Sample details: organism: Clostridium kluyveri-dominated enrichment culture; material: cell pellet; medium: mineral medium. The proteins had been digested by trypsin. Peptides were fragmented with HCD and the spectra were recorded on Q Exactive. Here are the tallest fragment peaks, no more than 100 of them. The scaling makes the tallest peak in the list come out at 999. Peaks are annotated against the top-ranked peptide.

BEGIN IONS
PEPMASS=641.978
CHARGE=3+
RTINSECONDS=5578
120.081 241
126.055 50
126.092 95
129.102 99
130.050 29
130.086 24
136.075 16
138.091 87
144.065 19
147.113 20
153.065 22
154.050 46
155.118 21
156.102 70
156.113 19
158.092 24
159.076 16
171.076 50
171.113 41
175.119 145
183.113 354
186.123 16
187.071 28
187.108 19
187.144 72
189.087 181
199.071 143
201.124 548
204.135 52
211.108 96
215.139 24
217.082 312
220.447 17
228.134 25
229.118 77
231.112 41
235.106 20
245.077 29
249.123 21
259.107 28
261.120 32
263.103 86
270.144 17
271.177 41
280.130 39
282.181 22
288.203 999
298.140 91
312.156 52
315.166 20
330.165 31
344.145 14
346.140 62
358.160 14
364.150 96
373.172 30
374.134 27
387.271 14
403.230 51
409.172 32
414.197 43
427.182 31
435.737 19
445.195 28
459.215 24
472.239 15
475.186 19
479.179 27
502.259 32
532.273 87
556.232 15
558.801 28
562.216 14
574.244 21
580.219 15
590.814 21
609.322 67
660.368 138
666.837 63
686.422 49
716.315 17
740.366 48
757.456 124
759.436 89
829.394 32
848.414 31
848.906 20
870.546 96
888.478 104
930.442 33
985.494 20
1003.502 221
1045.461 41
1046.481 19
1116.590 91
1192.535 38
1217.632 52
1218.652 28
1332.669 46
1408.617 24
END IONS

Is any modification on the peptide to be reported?
No, none.

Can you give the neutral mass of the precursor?
From (m/z − 1.00728) × 3 we get 1922.912 Da.

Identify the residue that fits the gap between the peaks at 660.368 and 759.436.
The step is 99.068; valine (V) has residue mass 99.068 and matches it.

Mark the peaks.
175.119 y1, 288.203 y2, 403.230 y3, 532.273 y4, 660.368 y5, 759.436 y6, 888.478 y7, 1003.502 y8, 502.259 y8 2+, 1116.590 y9, 558.801 y9 2+, 1217.632 y10, 609.322 y10 2+, 1332.669 y11, 666.837 y11 2+, 740.366 y12 2+, 848.414 y14 2+, 229.118 b2, 445.195 b4, 158.092 y1-NH3, 271.177 y2-NH3, 435.737 y7-H2O 2+, 985.494 y8-H2O, 211.108 b2-H2O, 298.140 b3-H2O, 427.182 b4-H2O, 201.124 a2, 187.108 internal VS, 187.144 internal TL-CO, 189.087 internal SE-CO, 199.071 internal SE-H2O, 215.139 internal TL, 217.082 internal SE, 235.106 internal FD-CO, 245.077 internal DE, 263.103 internal FD, 312.156 internal DTL-H2O, 330.165 internal DTL, 344.145 internal DEV, 346.140 internal SEF-H2O, 358.160 internal LDE, 364.150 internal SEF, 373.172 internal KED, 472.239 internal DEVK, 479.179 internal SEFD, 120.081 immonium F

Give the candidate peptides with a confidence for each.
EVSEFDTLDEVKEDIR [99%]

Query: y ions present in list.
y1, y2, y3, y4, y5, y6, y7, y8, y9, y10, y11, y12 and y14.